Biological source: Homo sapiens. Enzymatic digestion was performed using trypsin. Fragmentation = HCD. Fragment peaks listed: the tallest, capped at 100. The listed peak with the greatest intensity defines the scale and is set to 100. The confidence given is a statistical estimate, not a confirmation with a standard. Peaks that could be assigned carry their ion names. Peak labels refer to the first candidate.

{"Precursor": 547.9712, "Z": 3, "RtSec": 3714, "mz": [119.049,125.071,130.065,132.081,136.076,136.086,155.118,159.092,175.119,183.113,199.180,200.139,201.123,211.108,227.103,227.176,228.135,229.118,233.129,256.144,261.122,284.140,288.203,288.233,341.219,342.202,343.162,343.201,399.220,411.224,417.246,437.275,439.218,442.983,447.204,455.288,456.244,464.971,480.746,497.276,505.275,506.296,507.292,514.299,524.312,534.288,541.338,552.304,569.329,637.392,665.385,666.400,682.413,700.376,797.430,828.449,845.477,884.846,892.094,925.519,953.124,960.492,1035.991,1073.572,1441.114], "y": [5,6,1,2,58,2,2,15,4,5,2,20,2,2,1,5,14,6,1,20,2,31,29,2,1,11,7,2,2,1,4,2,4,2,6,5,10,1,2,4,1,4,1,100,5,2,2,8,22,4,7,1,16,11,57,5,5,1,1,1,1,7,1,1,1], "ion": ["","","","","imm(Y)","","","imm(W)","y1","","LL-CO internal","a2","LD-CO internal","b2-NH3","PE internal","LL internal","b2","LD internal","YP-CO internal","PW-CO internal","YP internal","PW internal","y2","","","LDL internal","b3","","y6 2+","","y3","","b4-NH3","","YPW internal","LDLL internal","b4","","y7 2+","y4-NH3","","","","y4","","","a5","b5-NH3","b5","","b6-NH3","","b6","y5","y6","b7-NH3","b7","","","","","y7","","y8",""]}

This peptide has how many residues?
It contains 13 residues.

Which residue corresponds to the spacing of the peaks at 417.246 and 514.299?
The observed gap, 97.053, agrees with the residue mass of proline (P), 97.053.

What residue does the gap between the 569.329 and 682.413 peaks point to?
For a gap of 113.084, the match is leucine or isoleucine (L/I), with residue mass 113.084.

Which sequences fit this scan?
NLDLLIYPWPELR, probability 99%

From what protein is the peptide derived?
Putative uncharacterized protein RPP38-DT (RPP38-DT, Q8N326), residues 94 to 106.